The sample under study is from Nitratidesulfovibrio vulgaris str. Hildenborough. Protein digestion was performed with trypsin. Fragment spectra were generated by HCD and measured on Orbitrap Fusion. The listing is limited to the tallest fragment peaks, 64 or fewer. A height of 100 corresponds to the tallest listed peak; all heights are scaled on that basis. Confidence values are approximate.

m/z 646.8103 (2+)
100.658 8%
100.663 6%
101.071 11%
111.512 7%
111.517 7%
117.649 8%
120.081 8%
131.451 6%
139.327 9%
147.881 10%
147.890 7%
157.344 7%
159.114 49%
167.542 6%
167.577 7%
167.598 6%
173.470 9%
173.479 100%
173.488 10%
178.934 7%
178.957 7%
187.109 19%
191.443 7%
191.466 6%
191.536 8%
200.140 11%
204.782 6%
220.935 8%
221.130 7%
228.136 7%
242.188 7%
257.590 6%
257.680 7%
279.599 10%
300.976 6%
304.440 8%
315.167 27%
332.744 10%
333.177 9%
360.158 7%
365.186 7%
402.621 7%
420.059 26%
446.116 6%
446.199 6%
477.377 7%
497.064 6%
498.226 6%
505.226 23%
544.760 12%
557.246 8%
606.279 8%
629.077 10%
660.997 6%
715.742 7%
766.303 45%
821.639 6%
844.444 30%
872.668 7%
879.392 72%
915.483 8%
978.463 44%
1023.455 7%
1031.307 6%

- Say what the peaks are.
  333.177 y3
505.226 y5
606.279 y6
766.303 y7
879.392 y8
978.463 y9
187.109 b2
315.167 b3
544.760 y10-18^2+
159.114 a2
101.071 imm Q

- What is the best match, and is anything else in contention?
  SVQVLC[Carbamidomethyl]TGDGEK
Reliability: very high, 99%

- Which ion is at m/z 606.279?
  At m/z 606.279: y6, corresponding to the last 6 residues (TGDGEK), charge 1+.